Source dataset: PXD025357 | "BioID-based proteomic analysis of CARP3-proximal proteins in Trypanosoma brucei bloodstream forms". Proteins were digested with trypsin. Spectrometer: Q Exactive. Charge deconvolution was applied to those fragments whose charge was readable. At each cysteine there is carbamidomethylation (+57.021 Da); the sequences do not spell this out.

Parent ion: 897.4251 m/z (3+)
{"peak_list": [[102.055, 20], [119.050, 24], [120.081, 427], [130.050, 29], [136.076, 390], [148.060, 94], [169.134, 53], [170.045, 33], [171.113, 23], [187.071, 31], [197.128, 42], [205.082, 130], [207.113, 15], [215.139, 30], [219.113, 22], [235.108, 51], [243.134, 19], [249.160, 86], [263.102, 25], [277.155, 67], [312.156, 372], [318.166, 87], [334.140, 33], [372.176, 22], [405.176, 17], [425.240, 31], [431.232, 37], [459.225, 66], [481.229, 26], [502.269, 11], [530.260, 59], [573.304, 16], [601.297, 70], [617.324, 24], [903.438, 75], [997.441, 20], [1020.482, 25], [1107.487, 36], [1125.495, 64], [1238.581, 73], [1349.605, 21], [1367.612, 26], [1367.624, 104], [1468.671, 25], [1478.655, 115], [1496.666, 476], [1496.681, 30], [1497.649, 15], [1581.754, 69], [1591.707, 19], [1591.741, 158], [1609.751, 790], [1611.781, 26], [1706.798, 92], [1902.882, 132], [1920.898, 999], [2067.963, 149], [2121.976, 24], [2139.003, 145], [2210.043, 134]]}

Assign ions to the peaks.
102.055 (a1), 120.081 (immonium F), 130.050 (y1-H2O), 136.076 (immonium Y), 148.060 (y1), 169.134 (int(PV-CO)), 171.113 (int(LG)), 187.071 (y2-H2O), 197.128 (int(PV)), 205.082 (y2), 207.113 (int(AY-CO)), 215.139 (a2), 219.113 (int(FA)), 235.108 (int(AY)), 243.134 (b2), 249.160 (int(YL-CO)), 263.102 (int(DF)), 277.155 (int(YL)), 312.156 (int(PVD)), 318.166 (y3), 334.140 (int(DFA)), 372.176 (b3), 405.176 (int(DFAA)), 425.240 (int(LPVD)), 459.225 (int(PVDF)), 481.229 (y4), 530.260 (int(PVDFA)), 601.297 (int(PVDFAA)), 903.438 (b15++), 997.441 (b8), 1107.487 (b9-H2O), 1125.495 (b9), 1238.581 (b10), 1349.605 (b11-H2O), 1367.624 (b11), 1468.671 (a12), 1478.655 (b12-H2O), 1496.666 (b12), 1581.754 (a13), 1591.741 (b13-H2O), 1609.751 (b13), 1706.798 (b14), 1902.882 (b16-H2O), 1920.898 (b16), 2067.963 (b17), 2121.976 (b18-NH3), 2139.003 (b18), 2210.043 (b19)

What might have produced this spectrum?
EIESHYHTQIEELPVDFAAYLGE - high, 99%

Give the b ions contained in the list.
b2, b3, b8, b9, b10, b11, b12, b13, b14, b15, b16, b17, b18 and b19.

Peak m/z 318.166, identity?
The ion y3 gives the peak at m/z 318.166; it corresponds to the last 3 residues (LGE), charge 1+.